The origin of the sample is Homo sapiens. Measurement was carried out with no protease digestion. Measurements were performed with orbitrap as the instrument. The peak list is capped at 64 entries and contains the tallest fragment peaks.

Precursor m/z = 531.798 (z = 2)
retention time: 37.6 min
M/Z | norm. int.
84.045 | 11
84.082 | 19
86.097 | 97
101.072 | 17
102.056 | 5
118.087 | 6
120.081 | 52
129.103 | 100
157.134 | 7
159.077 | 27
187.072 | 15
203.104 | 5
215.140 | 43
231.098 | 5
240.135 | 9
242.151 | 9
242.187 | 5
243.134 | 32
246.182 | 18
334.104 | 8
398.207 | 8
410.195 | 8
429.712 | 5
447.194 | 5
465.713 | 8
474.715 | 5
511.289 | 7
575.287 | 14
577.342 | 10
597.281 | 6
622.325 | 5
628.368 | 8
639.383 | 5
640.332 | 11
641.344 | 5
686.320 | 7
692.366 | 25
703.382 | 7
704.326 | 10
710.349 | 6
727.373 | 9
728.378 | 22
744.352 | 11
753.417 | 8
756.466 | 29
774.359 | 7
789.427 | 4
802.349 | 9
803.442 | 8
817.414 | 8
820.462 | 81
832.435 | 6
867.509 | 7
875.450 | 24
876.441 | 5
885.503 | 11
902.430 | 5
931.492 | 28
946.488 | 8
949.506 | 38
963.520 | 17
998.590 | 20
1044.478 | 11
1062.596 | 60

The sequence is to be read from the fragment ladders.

Precursor at m/z 531.798 and 2+, hence neutral mass 1061.581 Da.

y series, read from the C-terminus, starting from water plus a proton (19.018):
y1 118.087: +99.069 = V
y2 246.182: +128.095 = K
y? 577.342: +331.160 = an unresolved gap
y? 692.366: +115.024 = D
y? 820.462: +128.096 = K
y? 949.506: +129.044 = E
What remains between the final y ion and the whole peptide (MH+)? 113.08 = L/I

b series from the N-terminal end, starting value H+ (1.007):
b2 243.134: +242.127 = tentatively E + L/I, or K + N, order unknown
b? 704.326: +461.192 = an unresolved gap
b? 817.414: +113.088 = L/I
Last b ion to whole peptide (MH+, less water): 227.16 = tentatively K + V, order unknown

From b 704.326, y 577.342 and the neutral mass: 218.07 = tentatively A + M(+15.99), or M + S, order unknown

Sequence with mass gaps: LEKD<gap 218.07>LKV. Any L could be I.

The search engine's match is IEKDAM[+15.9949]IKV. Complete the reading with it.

Gap 218.07 -> AM[+15.9949] (218.073)
Peptide mass: 1061.579 Da (calculated).

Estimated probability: 99%
Peak labels: 86.097 imm. L/I, 820.462 y7, 1062.596 parent, 215.140 a2, 949.506 y8, 243.134 b2, 756.466 y7-CH4SO, 931.492 y8-H2O, 692.366 y6, 84.082 imm. K-NH3, 246.182 y2, 640.332 b6-CH4SO, 84.045 imm. E-H2O, 885.503 y8-CH4SO, 577.342 y5, 704.326 b6, 803.442 y7-NH3, 628.368 y6-CH4SO, 753.417 b7-CH4SO, 817.414 b7, 686.320 b6-H2O, 118.087 y1, 447.194 internal DAM[+15.9949]I, 102.056 imm. E